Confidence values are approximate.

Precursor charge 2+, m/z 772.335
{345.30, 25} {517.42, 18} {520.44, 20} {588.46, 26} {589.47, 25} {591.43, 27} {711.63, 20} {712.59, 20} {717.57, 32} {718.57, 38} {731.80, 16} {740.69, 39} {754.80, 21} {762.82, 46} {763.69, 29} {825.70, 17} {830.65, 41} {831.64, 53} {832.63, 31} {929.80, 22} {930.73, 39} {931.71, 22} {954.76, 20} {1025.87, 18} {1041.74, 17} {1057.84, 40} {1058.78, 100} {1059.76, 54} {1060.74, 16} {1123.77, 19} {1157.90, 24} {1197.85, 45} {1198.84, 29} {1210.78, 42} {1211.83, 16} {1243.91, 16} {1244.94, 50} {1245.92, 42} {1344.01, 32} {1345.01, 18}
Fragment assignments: 1210.78 y10; 1211.83 y10 isotope
Proposed sequence: WM(ox)SPM(ox)SDIFQNR
Certainty: 55%
Other possibilities: nothing close

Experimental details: The analysed material came from Selaginella moellendorffii. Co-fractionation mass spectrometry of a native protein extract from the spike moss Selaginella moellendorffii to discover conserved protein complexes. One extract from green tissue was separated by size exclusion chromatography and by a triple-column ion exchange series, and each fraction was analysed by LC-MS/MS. The proteins were cleaved with trypsin. Spectrometer: Orbitrap Fusion Lumos. Low-resolution MS/MS; allow 0.5 m/z on fragment masses.